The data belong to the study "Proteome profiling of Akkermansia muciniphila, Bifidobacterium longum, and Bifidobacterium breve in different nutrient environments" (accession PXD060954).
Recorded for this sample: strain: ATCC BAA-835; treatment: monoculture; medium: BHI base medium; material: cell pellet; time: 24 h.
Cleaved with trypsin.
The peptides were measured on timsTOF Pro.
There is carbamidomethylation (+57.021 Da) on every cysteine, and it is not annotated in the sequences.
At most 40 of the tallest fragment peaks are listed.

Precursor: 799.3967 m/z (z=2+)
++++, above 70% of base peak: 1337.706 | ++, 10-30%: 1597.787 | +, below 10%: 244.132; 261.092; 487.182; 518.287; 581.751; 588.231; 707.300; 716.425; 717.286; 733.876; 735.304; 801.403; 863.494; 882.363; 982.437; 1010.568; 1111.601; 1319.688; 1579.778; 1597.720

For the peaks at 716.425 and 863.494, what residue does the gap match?
A difference of 147.069 is observed; it matches phenylalanine (F), residue mass 147.068.

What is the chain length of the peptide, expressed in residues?
Length: 14 residues.

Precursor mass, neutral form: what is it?
1596.779 Da, where the mass equals 2 times (m/z − 1.00728).

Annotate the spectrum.
- 518.287: y(5)
- 716.425: y(7)
- 863.494: y(8)
- 1010.568: y(9)
- 1111.601: y(10)
- 1337.706: y(12)
- 733.876: y(13) 2+
- 261.092: b(2)
- 487.182: b(4)
- 588.231: b(5)
- 735.304: b(6)
- 882.363: b(7)
- 1319.688: y(12)-H2O
- 717.286: b(6)-H2O
- 707.300: a(6)
- 1597.787: p

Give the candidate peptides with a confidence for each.
* MEPETFFVVVNASK (confidence 99%)

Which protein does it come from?
Aminomethyltransferase (gcvT, B2UNH2), residues 107 to 120.

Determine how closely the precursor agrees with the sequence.
Expected m/z 799.4002; deviation -4.3 ppm.